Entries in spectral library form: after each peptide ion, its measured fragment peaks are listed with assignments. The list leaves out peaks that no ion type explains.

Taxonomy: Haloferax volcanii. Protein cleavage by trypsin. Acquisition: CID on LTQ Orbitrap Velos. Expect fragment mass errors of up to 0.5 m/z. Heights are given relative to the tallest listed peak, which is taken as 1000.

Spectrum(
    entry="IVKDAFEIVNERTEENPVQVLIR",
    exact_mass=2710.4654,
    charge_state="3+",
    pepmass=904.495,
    Mz=[824.74,825.66,834.23,849.31,867.30,955.46,1019.60,1093.16,1129.05,1186.53],
    height=[57,37,1000,108,102,103,123,126,289,473],
    assignment=["y7","y7 M+1","y21+++","y14++","y22+++","y16++","y17++","y18++","y19++","y20++"]
)
Posterior probability: 99%

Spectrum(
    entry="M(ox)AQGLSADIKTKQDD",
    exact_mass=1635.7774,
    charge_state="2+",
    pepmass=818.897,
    Mz=[359.24,377.27,517.34,606.43,617.60,734.52,735.69,790.40,791.34,847.64,885.62,1120.77,1132.86,1273.85],
    height=[497,257,275,587,235,1000,273,788,246,624,293,677,603,248],
    assignment=["y3-H2O","y3","b5","y5","y11++","y6","y6 M+1","b8","b8 M+1","y7","b9-H2O","y10","b11","y12-NH3"]
)
Posterior probability: 99%

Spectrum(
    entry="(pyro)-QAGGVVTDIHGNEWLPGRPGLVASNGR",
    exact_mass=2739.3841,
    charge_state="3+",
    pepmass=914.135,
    Mz=[297.19,368.23,396.29,495.31,578.44,591.06,638.44,640.01,740.79,749.63,805.42,853.86,862.29,870.55,871.63,890.89,959.33,961.43,962.35,1006.75,1015.94,1073.45,1115.60,1123.92,1173.55,1447.80],
    height=[61,154,163,113,65,493,43,167,432,109,97,168,172,176,110,264,873,119,86,62,441,553,92,1000,379,50],
    assignment=["b4","a5","b5","b6","b7-H2O","y12++","y13-H2O++","y18+++","y14++","y21+++","y15++","y25+++ or y16-NH3++","y16++","y9","y9 M+1","y17++","y18++","b10","b10 M+1","y19-H2O++","y19++","y20++","b12-NH3","y21++","y22++","b14"]
)
Posterior probability: 99%

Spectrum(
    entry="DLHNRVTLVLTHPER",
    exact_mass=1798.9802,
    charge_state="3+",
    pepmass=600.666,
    Mz=[401.24,410.07,475.28,524.86,538.41,639.44,700.61,718.12,752.52],
    height=[591,252,809,1000,601,706,462,642,630],
    assignment=["y3","b7-H2O++","b8++","b9++ or y13+++","y4","y5","b12++","y12++","y6"]
)
Posterior probability: 99%